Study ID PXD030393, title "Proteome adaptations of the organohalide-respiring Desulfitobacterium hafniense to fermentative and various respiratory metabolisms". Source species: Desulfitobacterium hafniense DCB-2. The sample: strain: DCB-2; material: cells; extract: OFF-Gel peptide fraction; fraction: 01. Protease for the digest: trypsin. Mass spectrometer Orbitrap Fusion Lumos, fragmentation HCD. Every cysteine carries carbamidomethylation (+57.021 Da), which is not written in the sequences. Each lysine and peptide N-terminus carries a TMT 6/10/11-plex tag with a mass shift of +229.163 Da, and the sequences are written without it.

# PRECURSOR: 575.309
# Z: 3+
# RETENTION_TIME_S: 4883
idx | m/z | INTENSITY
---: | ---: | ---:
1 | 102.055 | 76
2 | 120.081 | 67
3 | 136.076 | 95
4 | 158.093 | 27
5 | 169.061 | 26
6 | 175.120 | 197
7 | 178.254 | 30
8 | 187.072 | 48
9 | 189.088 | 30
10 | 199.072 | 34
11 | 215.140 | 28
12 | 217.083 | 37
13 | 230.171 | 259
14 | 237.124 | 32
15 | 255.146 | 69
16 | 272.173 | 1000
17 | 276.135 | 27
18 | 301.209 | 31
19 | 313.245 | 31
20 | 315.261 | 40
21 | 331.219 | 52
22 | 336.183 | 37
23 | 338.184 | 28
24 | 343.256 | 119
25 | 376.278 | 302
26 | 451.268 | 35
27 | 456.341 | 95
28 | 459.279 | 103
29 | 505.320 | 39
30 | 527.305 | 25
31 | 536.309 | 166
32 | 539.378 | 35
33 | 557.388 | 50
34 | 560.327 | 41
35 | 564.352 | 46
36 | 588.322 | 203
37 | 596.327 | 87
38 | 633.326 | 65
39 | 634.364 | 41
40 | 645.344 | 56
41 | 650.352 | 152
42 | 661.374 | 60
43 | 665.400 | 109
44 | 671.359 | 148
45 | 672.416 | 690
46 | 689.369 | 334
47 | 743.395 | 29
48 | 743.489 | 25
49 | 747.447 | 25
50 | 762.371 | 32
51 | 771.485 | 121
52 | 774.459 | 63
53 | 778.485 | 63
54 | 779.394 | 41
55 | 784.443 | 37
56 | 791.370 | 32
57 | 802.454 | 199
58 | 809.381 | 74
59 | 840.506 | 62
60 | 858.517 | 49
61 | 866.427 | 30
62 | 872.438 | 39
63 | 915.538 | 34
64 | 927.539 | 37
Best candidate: TQETLLGTYTDPR
Conf.: near certain
Modifications: only the fixed ones
Elemental formula: C72[13C]4H123N18[15N]O26
Monoisotopic mass: 1722.8991 Da
Explained intensity: 52%
Bond coverage: 8 of 12
Order not shown by the fragments: G7-D11
Ion assignments:
102.055: E immonium
136.076: Y immonium
158.093: y1-NH3
175.120: y1
189.088: internal-TD-CO
199.072: internal-TD-H2O
215.140: internal-TL
217.083: internal-TD
230.171: intact tag
255.146: y2-NH3
272.173: y2
331.219: b1
459.279: b2
560.327: a3
588.322: b3
633.326: y11++
661.374: a4
671.359: b4-H2O
689.369: b4
774.459: a5
784.443: b5-H2O
791.370: y7-H2O
802.454: b5
809.381: y7
915.538: b6
Likely co-fragmented peptide: LLTDVSSENCK, charge 3, m/z 575.32; its peaks: y1 376.278, b2 456.341, y2 536.309, b3 557.388, y3 650.352, b4 672.416, b5 771.485, y4 779.394, b6 858.517, y5 866.427